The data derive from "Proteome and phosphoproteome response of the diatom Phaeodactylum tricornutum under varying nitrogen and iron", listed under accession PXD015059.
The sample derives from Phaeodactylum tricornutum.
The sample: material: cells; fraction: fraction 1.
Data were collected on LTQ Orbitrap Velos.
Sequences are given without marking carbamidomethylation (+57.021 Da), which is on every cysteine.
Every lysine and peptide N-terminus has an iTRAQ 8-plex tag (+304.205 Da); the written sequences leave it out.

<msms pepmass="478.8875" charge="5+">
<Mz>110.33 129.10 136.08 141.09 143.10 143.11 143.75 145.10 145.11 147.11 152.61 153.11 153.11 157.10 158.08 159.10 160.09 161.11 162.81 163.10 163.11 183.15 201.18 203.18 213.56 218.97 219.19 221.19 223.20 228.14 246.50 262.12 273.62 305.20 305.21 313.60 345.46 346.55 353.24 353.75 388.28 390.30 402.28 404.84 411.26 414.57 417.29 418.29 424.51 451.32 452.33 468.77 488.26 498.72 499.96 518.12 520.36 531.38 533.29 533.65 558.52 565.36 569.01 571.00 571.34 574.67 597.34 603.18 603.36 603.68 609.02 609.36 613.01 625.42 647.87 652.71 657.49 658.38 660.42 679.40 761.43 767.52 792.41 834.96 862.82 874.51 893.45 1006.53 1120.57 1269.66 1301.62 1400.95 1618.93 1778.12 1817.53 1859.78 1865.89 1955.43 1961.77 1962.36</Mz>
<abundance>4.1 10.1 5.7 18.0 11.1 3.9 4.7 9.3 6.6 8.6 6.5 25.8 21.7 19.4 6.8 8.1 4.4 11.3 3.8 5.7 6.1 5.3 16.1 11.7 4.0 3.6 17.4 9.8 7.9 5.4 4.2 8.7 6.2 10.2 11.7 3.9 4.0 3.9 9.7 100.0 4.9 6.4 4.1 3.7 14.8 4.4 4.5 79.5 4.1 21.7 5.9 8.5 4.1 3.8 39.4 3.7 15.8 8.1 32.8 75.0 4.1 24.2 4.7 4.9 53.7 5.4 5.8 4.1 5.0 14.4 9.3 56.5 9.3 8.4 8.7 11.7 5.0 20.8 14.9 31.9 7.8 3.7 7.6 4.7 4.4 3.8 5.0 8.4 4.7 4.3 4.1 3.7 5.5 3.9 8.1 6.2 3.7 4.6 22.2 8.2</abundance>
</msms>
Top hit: LFNLTKEDDVRK, probability 0.99
Modified residues: only the fixed ones
Formula: C86[13C]21H180N27[15N]3O30
Calculated mass: 2389.4097 Da
Share of listed intensity explained: 50%
Precursor neutral mass: 2389.401 Da
Order not fixed by the main ion series: V10-R11
Peak assignments: y1 (451.32); y3++ (353.75); y4++ (411.26); y5++ (468.77); y6++ (533.29); y7+++ (499.96); y8+++ (533.65); y9+++ (571.34); y10+++ (609.36); y11+++ (658.38); b1 (418.29); b2 (565.36); b3 (679.40); a1 (390.30); internal-NL (228.14); internal-FN (262.12); internal-KEDD (792.41); whole tag (305.21); y1 M+1 (452.33)